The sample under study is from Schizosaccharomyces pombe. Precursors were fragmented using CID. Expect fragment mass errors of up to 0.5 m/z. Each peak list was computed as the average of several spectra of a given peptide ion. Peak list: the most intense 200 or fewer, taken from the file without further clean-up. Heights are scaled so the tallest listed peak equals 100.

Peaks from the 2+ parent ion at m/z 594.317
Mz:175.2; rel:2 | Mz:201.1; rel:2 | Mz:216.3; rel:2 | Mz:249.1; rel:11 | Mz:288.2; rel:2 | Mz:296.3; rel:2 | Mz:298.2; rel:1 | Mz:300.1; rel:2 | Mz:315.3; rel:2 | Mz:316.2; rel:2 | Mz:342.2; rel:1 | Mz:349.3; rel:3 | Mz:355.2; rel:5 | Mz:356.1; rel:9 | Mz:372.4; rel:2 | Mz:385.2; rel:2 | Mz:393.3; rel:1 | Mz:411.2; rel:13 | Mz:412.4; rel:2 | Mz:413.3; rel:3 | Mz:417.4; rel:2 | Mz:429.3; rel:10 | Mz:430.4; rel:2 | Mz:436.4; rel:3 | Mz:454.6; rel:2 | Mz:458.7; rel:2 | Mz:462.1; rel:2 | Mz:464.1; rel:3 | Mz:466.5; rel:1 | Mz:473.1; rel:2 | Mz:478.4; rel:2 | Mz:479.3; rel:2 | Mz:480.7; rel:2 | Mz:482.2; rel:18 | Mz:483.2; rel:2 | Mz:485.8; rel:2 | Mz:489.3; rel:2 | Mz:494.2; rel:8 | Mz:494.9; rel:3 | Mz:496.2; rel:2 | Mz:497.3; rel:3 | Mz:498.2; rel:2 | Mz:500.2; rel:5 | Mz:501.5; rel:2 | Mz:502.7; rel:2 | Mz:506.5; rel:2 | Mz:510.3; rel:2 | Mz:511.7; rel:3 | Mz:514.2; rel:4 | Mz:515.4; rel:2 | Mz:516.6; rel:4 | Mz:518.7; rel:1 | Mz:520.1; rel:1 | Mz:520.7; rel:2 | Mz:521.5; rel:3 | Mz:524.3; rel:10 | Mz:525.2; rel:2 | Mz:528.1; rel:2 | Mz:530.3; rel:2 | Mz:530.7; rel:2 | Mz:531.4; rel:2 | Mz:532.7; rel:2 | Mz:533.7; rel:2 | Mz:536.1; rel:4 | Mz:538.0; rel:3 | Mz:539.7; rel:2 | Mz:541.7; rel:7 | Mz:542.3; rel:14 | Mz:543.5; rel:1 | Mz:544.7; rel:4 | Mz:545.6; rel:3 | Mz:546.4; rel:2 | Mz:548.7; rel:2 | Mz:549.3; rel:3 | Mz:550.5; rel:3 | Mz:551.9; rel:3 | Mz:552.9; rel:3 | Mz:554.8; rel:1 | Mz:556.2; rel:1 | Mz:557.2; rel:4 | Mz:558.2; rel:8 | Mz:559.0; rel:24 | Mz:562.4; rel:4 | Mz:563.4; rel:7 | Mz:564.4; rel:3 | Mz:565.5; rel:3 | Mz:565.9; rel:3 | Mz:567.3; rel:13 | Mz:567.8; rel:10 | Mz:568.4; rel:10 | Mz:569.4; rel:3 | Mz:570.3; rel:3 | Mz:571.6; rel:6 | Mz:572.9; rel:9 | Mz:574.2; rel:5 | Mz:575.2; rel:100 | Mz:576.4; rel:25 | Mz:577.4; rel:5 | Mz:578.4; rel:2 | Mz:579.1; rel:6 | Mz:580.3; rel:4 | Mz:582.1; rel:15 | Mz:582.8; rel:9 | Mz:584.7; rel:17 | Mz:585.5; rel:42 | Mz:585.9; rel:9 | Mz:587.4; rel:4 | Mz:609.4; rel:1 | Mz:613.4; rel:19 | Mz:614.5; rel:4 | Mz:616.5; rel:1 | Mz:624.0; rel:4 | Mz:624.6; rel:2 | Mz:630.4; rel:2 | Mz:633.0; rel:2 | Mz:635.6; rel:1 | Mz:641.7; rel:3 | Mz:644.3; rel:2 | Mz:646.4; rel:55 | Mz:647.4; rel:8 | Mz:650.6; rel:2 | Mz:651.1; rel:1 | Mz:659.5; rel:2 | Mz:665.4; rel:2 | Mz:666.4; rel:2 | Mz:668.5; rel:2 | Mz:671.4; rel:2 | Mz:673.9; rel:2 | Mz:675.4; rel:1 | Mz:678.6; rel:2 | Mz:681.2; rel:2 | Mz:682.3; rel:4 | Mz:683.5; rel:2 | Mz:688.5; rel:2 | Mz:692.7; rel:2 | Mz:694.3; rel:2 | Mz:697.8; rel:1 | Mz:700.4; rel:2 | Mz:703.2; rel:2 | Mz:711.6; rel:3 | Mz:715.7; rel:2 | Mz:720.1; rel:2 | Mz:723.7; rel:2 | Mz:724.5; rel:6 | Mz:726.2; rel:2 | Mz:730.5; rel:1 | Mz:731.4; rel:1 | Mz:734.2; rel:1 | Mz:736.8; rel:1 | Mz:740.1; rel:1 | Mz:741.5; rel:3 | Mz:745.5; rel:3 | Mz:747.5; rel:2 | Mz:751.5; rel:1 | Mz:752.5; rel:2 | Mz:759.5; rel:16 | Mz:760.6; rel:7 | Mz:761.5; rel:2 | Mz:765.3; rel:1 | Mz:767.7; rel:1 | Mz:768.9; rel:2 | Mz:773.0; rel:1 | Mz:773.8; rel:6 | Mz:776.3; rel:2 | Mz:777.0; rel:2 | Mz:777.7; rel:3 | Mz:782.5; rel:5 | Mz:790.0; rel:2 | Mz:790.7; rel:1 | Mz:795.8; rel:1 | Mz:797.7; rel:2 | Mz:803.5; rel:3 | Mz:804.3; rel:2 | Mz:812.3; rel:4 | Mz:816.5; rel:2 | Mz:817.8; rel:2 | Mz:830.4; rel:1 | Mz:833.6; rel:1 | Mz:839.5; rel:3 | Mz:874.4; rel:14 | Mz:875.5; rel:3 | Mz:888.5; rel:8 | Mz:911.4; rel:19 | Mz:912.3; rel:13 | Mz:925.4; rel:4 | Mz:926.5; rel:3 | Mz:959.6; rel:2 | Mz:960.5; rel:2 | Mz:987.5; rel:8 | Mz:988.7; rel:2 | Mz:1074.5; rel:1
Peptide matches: {"LSLDLAPESSR": "confident"}
Modified residues: none; Chemical formula: C50H86N14O19; Calculated mass: 1186.6194 Da; Cleavages seen: 6 of 10; From protein: Vacuolar protein sorting-associated protein 53 (vps53, P87129); Location: 730-740
Labelled peaks: 575.2 = y5; 646.4 = y6; 585.5 = p-H2O^2; 613.4 = b6; 759.5 = y7; 874.4 = y8; 542.3 = b5; 411.2 = b4-H2O; 524.3 = b5-H2O; 429.3 = b4; 494.2 = y9^2; 647.4 = y6 M+1; 987.5 = y9; 760.6 = y7 M+1; 614.5 = b6 M+1; 875.5 = y8 M+1; 839.5 = b8; 349.3 = y3; 525.2 = b5-H2O M+1; 430.4 = b4 M+1; 201.1 = b2; 412.4 = b4-H2O M+1